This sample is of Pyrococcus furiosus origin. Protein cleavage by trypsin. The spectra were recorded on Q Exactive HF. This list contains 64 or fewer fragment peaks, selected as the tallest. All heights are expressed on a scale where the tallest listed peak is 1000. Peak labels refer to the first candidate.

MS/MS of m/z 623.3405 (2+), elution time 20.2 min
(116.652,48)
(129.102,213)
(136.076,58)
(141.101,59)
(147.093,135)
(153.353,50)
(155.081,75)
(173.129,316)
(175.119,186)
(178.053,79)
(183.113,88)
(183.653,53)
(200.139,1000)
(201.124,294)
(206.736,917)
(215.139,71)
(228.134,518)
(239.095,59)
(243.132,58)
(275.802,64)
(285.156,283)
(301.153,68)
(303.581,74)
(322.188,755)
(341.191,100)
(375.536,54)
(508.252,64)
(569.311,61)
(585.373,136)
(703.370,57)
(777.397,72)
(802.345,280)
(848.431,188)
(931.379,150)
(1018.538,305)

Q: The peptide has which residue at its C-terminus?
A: Lysine (K).

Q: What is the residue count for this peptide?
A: The peptide is 12 residues long.

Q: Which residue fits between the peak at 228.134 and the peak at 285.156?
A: The distance between the peaks is 57.022, which fits the residue mass of glycine (G), 57.021.

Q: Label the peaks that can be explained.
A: {"y1-H2O": 129.102, "a2": 200.139, "b2": 228.134, "b3": 285.156, "internal-AHI": 322.188, "y3": 341.191, "y5": 569.311, "y7": 777.397, "y8": 848.431, "y10": 1018.538}

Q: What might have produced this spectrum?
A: NIGIAAHIDHGK
Probability: 0.99

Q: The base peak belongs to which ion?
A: The signal at m/z 200.139 corresponds to a2, namely the first 2 residues (NI), charge 1+, minus CO.